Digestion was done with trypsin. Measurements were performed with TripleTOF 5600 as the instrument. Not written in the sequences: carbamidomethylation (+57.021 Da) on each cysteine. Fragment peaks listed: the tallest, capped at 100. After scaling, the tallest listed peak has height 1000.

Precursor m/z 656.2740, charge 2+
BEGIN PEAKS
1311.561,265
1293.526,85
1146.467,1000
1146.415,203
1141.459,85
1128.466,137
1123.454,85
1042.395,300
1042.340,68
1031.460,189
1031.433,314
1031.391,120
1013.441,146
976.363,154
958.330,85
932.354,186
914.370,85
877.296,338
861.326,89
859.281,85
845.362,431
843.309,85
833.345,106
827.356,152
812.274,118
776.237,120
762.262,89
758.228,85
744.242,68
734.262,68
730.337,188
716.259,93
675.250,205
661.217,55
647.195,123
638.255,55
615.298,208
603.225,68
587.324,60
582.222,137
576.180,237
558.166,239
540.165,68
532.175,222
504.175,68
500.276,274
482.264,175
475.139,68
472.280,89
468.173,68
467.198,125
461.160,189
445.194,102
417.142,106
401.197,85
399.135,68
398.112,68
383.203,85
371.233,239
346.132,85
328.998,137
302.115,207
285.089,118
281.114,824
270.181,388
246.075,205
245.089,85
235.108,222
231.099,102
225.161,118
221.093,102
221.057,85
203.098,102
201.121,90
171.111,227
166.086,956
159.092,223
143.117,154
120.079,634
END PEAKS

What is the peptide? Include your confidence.
AVVTEDDDWDF - 0.99

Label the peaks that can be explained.
166.09 → y(1)
281.11 → y(2)
467.20 → y(3)
582.22 → y(4)
812.27 → y(6)
171.11 → b(2)
270.18 → b(3)
371.23 → b(4)
500.28 → b(5)
615.30 → b(6)
730.34 → b(7)
845.36 → b(8)
1031.43 → b(9)
1146.47 → b(10)
482.26 → b(5)-H2O
827.36 → b(8)-H2O
1128.47 → b(10)-H2O
143.12 → a(2)
472.28 → a(5)
231.10 → int. TE
302.12 → int. DW
417.14 → int. DDW
445.19 → int. VTED
120.08 → imm. F
159.09 → imm. W

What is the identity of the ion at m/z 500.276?
The annotation at m/z 500.276 is b(5), which stands for the first 5 residues (AVVTE), charge 1+.

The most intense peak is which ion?
The annotation at m/z 1146.467 is b(10), which stands for the first 10 residues (AVVTEDDDWD), charge 1+.

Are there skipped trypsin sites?
There are none.